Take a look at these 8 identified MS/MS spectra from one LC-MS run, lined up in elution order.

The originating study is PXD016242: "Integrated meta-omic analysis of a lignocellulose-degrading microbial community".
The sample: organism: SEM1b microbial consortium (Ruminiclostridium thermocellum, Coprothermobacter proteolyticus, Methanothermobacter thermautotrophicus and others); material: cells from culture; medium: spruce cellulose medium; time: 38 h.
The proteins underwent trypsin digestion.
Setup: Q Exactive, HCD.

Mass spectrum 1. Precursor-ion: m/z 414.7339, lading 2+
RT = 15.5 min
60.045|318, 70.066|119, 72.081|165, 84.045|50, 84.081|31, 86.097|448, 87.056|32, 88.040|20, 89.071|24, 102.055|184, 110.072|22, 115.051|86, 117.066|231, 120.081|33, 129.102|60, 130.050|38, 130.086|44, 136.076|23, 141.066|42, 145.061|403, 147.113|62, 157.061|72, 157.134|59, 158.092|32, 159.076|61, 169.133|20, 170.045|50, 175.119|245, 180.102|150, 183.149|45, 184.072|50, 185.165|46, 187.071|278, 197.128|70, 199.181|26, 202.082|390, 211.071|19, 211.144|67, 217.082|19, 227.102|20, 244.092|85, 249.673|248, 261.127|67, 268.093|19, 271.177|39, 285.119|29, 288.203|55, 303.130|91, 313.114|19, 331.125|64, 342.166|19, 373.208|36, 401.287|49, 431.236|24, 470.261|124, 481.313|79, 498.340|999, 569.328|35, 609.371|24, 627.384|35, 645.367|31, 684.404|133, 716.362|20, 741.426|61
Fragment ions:
- a1+, 60.045
- imm P, 70.066
- imm E-H2O, 84.045
- imm L/I, 86.097
- int. GG-CO, 87.056
- imm E, 102.055
- int. GG, 115.051
- a2+, 117.066
- b2+, 145.061
- y1-NH3+, 158.092
- int. GE-CO, 159.076
- y1+, 175.119
- int. PL-CO, 183.149
- b3-H2O+, 184.072
- int. GE, 187.071
- b3+, 202.082
- int. PL, 211.144
- int. EP, 227.102
- int. GGE, 244.092
- y4++, 249.673
- y2-NH3+, 271.177
- y2+, 288.203
- a4+, 303.130
- b4-H2O+, 313.114
- b4+, 331.125
- y3+, 401.287
- y4-NH3+, 481.313
- y4+, 498.340
- y5-H2O+, 609.371
- y5+, 627.384
- y6+, 684.404
- y7+, 741.426
Sequences that fit:
1. SGGEPLIR (confidence 99%)
Calculated monoisotopic mass: 827.4501 Da

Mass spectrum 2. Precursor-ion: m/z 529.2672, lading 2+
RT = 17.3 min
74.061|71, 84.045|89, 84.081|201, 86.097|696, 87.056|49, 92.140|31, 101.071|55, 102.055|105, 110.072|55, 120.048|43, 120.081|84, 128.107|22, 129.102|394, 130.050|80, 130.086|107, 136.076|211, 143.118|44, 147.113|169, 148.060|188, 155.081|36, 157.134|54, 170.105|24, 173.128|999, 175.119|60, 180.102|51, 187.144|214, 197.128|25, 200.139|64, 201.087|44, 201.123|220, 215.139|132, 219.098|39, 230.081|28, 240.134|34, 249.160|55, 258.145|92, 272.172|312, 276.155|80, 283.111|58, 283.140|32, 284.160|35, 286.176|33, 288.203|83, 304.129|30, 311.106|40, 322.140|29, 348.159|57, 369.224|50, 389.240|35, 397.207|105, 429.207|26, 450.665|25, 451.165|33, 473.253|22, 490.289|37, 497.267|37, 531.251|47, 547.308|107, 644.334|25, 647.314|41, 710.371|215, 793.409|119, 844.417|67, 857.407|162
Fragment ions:
- imm T, 74.061
- imm E-H2O, 84.045
- imm K-NH3, 84.081
- imm L/I, 86.097
- imm E, 102.055
- y1-H2O+, 129.102
- y1-NH3+, 130.086
- imm Y, 136.076
- y1+, 147.113
- a2+, 173.128
- int. TI-CO, 187.144
- int. TI-H2O, 197.128
- b2+, 201.123
- int. TI, 215.139
- y2-H2O+, 258.145
- y2+, 276.155
- int. M(+15.99)Y-CO, 283.111
- b3-CH4SO+, 284.160
- int. YGT-H2O, 304.129
- int. M(+15.99)Y, 311.106
- int. YGT, 322.140
- b3+, 348.159
- y3+, 389.240
- y7-CH4SO++, 397.207
- y7++, 429.207
- y4+, 490.289
- precursor-CH4SO++, 497.267
- y5+, 547.308
- y6+, 710.371
- y7-CH4SO+, 793.409
- y7+, 857.407
Sequences that fit:
1. SLM(+15.99)YGTIEK (confidence 99%)
Calculated monoisotopic mass: 1056.5161 Da

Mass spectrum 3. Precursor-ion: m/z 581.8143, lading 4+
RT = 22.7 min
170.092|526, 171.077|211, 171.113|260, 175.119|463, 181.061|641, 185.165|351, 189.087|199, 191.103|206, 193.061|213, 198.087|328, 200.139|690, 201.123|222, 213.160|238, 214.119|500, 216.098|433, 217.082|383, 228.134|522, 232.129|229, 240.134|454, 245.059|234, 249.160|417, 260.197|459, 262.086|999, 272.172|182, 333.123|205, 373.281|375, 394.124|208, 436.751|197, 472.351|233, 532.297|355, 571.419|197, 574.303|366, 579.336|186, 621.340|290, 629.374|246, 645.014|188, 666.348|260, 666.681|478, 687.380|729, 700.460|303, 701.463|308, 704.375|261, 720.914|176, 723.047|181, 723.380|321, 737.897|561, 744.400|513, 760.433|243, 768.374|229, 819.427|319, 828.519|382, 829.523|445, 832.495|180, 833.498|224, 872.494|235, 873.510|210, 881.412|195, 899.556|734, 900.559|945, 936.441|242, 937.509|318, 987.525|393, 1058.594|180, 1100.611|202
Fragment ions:
- y1+, 175.119
- b3+, 214.119
- y7++, 436.751
- y5+, 629.374
- y18+++, 666.348
- y18+++ iso1, 666.681
- y13++, 720.914
- y20+++, 723.047
- y20+++ iso1, 723.380
- y6+, 744.400
- y7+, 872.494
- y8+, 987.525
- y9+, 1100.611
Sequences that fit:
1. GVGLSGQM(+15.99)HGAVLLDKDNQVLR picked at isotope +1 (confidence 85%)
Calculated monoisotopic mass: 2322.2114 Da

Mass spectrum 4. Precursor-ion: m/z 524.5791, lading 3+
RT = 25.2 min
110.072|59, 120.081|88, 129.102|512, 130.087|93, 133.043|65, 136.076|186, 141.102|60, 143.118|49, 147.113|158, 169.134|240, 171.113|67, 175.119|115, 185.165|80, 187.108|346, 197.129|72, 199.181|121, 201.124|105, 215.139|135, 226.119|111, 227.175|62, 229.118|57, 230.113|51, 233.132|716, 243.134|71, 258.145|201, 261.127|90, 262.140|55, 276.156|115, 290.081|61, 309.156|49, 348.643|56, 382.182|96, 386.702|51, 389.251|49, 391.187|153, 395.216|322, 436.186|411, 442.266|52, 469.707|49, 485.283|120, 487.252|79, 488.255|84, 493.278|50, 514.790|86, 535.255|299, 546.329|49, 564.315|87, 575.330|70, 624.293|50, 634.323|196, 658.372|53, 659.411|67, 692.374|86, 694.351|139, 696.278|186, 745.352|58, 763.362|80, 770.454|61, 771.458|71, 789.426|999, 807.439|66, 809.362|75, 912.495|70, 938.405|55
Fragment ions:
- y1-H2O+, 129.102
- y1-NH3+, 130.087
- imm C(cam), 133.043
- y1+, 147.113
- a2+, 187.108
- y2-H2O+, 258.145
- y2+, 276.156
- b6++, 348.643
- y6++, 382.182
- y3+, 436.186
- b4+, 442.266
- b8++, 469.707
- y4+, 535.255
- y5+, 634.323
- b6+, 696.278
- y6-H2O+, 745.352
- y6+, 763.362
- b7+, 809.362
- b8+, 938.405
Sequences that fit:
1. DVKVDDIEVVC(+57.02)EK plus an aluminium ion in place of three protons (+23.958 Da), site not determined (confidence 90%)

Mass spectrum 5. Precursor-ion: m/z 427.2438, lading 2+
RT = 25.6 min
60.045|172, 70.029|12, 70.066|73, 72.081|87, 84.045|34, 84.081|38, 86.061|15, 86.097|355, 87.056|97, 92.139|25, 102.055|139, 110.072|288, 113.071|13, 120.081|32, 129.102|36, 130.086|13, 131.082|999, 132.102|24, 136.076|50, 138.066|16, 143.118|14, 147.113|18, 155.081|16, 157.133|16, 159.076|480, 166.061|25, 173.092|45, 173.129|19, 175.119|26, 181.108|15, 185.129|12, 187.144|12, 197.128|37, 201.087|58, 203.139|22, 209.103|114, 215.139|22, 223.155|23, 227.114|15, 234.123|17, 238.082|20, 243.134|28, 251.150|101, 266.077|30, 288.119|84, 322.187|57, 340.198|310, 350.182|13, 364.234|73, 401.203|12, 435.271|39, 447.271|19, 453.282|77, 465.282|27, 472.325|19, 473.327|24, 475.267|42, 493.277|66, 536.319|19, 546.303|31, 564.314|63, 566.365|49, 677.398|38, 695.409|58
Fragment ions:
- a1+, 60.045
- imm E-H2O, 84.045
- imm L/I, 86.097
- imm E, 102.055
- imm H, 110.072
- a2+, 131.082
- y1+, 132.102
- b2+, 159.076
- int. AE-CO, 173.092
- int. HA-CO, 181.108
- y2-H2O+, 185.129
- int. AE, 201.087
- y2+, 203.139
- int. HA, 209.103
- int. EL-CO, 215.139
- int. IH-CO, 223.155
- int. EL, 243.134
- int. IH, 251.150
- b3+, 288.119
- y3-H2O+, 322.187
- y3+, 340.198
- int. LIH, 364.234
- b4+, 401.203
- y4-H2O+, 435.271
- y4+, 453.282
- int. ELIH, 493.277
- y5+, 566.365
- y6-H2O+, 677.398
- y6+, 695.409
Sequences that fit:
1. SAELIHAL (confidence 99%)
Calculated monoisotopic mass: 852.4705 Da

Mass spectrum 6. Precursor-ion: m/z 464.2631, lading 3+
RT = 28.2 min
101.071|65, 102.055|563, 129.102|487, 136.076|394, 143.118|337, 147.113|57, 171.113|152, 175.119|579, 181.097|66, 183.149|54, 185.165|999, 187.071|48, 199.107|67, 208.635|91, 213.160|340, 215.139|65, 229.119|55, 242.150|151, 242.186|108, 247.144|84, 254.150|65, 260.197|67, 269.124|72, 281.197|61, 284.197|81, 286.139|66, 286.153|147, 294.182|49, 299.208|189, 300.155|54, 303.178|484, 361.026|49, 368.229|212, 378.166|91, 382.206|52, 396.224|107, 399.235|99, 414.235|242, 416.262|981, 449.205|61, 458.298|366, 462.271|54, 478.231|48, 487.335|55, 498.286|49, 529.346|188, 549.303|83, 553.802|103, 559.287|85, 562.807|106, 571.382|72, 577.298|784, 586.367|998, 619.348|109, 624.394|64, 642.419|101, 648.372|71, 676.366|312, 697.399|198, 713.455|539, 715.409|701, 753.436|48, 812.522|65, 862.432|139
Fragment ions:
- imm Q, 101.071
- imm E, 102.055
- imm Y, 136.076
- int. AV-CO, 143.118
- int. AV, 171.113
- y1+, 175.119
- int. EG, 187.071
- b4-NH3++, 199.107
- y3++, 208.635
- int. VE, 229.119
- int. LQ, 242.150
- b3-H2O+, 281.197
- int. GIL, 284.197
- int. AVD, 286.139
- y2-NH3+, 286.153
- b3+, 299.208
- int. EGI, 300.155
- y2+, 303.178
- int. VDY, 378.166
- b4-H2O+, 396.224
- y3-NH3+, 399.235
- b4+, 414.235
- y3+, 416.262
- int. AVDY, 449.205
- y4+, 529.346
- a5+, 549.303
- b5-H2O+, 559.287
- b5+, 577.298
- y5+, 586.367
- a6+, 648.372
- b6+, 676.366
- y6-H2O+, 697.399
- y6+, 715.409
- b8+, 862.432
Sequences that fit:
1. KAVDYVEGILQR (confidence 99%)
Calculated monoisotopic mass: 1389.7616 Da

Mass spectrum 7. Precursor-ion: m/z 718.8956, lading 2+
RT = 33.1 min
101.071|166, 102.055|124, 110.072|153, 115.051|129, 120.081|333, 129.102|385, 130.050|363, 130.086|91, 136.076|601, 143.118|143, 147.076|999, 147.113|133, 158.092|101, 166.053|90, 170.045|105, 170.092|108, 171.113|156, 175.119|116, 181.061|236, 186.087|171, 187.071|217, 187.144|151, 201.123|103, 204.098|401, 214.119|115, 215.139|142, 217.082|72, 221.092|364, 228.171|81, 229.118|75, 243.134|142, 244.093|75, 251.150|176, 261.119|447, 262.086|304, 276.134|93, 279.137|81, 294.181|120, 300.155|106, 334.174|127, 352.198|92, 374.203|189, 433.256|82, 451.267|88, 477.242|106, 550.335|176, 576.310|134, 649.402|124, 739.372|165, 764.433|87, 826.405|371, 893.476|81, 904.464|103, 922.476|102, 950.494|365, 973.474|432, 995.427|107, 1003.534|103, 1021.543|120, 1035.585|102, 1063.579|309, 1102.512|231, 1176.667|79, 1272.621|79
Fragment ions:
- imm Q, 101.071
- imm E, 102.055
- imm H, 110.072
- y1-NH3+, 130.050
- y1+, 147.076
- y2-H2O+, 186.087
- y2-NH3+, 187.071
- y2+, 204.098
- y3-NH3+, 244.093
- b2+, 251.150
- y3+, 261.119
- int. EGL, 300.155
- b3+, 352.198
- y4+, 374.203
- b4-H2O+, 433.256
- b4+, 451.267
- b5+, 550.335
- b6+, 649.402
- b7+, 764.433
- b8+, 893.476
- b9+, 950.494
- a10+, 1035.585
- b10+, 1063.579
- b11+, 1176.667
Sequences that fit:
1. LHTVVVDEGLIGGQ (confidence 99%)
Calculated monoisotopic mass: 1435.7671 Da

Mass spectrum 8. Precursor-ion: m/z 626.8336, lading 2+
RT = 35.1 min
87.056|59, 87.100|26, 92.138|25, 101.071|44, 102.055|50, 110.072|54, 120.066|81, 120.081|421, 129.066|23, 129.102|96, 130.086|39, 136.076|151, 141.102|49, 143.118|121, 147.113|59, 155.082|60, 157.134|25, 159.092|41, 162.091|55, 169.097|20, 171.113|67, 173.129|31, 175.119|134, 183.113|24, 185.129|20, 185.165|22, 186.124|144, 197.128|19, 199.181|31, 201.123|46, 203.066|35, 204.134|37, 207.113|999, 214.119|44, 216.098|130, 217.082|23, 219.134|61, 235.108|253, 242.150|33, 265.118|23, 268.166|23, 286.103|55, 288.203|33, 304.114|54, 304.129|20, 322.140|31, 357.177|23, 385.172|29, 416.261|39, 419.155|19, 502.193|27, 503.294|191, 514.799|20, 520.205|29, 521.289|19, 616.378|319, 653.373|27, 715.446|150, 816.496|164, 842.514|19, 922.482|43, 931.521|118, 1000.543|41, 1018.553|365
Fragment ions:
- imm Q, 101.071
- imm F, 120.081
- int. TV-CO, 173.129
- y1+, 175.119
- int. TV-H2O, 183.113
- int. TV, 201.123
- int. SD, 203.066
- a2+, 207.113
- int. SQ, 216.098
- int. DT, 217.082
- b2+, 235.108
- int. QI, 242.150
- int. SDT-H2O, 286.103
- y2+, 288.203
- int. SDT, 304.114
- b3-H2O+, 304.129
- b3+, 322.140
- y3+, 416.261
- b4-H2O+, 419.155
- y4+, 503.294
- b5-H2O+, 520.205
- y5+, 616.378
- y6+, 715.446
- y7+, 816.496
- y8+, 931.521
- y9-H2O+, 1000.543
- y9+, 1018.553
Sequences that fit:
1. SFSDTVLSQIR (confidence 99%)
Calculated monoisotopic mass: 1251.6459 Da